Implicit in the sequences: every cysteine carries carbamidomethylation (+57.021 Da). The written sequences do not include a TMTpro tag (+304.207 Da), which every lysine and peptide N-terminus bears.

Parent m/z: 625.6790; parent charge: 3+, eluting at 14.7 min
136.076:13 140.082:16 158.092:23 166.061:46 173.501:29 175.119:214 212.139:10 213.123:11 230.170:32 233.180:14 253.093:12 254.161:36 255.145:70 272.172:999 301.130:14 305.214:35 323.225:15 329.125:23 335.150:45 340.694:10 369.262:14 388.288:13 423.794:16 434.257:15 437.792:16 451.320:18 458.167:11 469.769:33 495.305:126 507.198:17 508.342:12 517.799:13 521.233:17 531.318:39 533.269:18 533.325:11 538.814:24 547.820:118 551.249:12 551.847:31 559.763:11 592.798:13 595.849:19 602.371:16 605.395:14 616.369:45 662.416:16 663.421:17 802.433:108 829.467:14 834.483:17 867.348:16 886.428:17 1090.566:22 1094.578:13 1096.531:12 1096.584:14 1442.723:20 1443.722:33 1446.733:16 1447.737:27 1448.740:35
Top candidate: KHDIEQEDPR
Posterior probability: 99%
Other contenders: nothing close
Elemental formula: C68[13C]14H133N19[15N]4O26 | Precursor mass error: +0.5 ppm | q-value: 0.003 | Protein: Ankyrin repeat domain 13 family, member D (Predicted) (Ankrd13d, A6HYX0) | Species: Rattus norvegicus | Neutral mass: 1874.015 Da | Order taken from the database: Q6-D8
Ion assignments:
175.119 y1+
272.172 y2+
886.428 y7+
369.262 b1++
437.792 b2++
495.305 b3++
551.847 b4++
616.369 b5++
802.433 b8++
158.092 y1-NH3+
254.161 y2-H2O+
255.145 y2-NH3+
253.093 HD internal
305.214 cleaved tag

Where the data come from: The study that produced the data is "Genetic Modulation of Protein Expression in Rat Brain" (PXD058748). The sample is from Rattus norvegicus. Sample conditions: material: whole brain. Digestion: trypsin. Recorded with HCD fragmentation (instrument: Orbitrap Fusion).